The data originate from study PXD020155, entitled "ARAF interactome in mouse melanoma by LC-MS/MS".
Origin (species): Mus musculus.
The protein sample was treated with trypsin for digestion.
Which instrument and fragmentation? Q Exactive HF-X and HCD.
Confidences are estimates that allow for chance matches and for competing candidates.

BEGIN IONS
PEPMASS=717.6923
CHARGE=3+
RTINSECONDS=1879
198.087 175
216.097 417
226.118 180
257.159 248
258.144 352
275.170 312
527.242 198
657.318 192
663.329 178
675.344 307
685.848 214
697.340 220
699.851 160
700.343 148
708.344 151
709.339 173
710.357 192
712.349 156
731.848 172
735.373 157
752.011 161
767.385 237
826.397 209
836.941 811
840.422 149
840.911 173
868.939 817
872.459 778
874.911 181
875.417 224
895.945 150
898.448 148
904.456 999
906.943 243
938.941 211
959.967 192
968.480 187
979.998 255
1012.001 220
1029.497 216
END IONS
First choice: GASQAGM(+15.99)LAPGTRRDIYDQK, 0.90
Formula: C89H147N29O31S; Precursor error: +0.6 ppm; Share of listed intensity explained: 63%; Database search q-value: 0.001; Source protein: Calponin-3 (Cnn3, Q9DAW9); Species: Mus musculus; Observed mass: 2150.055 Da
What each peak is:
- y2, 275.170
- y12^2, 710.357
- y14^2, 840.422
- y15^2, 868.939
- y16^2, 904.456
- y17^2, 968.480
- y18^2, 1012.001
- b3, 216.097
- b14^2, 685.848
- b18^2, 938.941
- y2-H2O, 257.159
- y2-NH3, 258.144
- y15-CH4SO^2, 836.941
- y16-CH4SO^2, 872.459
- y16-NH3^2, 895.945
- y17-NH3^2, 959.967
- y18-CH4SO^2, 979.998
- b3-H2O, 198.087
- APG internal, 226.118